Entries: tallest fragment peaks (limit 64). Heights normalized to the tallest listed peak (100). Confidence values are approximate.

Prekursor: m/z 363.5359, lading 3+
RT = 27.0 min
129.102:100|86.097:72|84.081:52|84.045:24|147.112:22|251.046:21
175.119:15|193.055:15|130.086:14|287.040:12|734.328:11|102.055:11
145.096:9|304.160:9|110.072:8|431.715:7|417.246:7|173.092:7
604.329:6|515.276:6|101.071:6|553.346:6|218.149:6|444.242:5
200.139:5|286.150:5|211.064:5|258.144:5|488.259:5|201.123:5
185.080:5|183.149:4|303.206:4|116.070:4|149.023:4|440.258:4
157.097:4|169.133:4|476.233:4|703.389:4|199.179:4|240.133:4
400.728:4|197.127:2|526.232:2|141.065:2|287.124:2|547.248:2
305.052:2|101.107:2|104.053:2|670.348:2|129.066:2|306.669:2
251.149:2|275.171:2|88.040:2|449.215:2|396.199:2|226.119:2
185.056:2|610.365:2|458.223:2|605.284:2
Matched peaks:
- 147.112: y1 +K
- 275.171: y2 +Q
- 605.284: y5 +NSE
- 734.328: y6 +E
- 431.715: y7^2 +K
- 488.259: y8^2 +L
- 129.102: y1-H2O
- 130.086: y1-NH3
- 258.144: y2-NH3
- 169.133: b3-H2O^2
- 199.179: a2
- 84.045: Imm-E-H2O
- 84.081: Imm-K-NH3
- 86.097: Imm-L/I
- 101.071: Imm-Q
- 101.107: Imm-K
- 102.055: Imm-E
Peptide candidates:
1. ILKENSEQK	0.99
Modified residues: none
Theoretical neutral mass: 1087.5873 Da
Precursor error: -1.3 ppm
Matched intensity: 60%
Backbone bonds with an ion: 6 of 8
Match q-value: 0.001
Residues the ladder does not order: N5-E7

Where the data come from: Species listed for the study: Macaca mulatta and Rattus norvegicus. Sample details: material: dorsolateral prefrontal cortex; time: 7 years of age; age group: young; extract: heat-stable fraction, total lysate (unenriched). Proteins were proteolysed with trypsin. The instrument in this experiment was Q Exactive.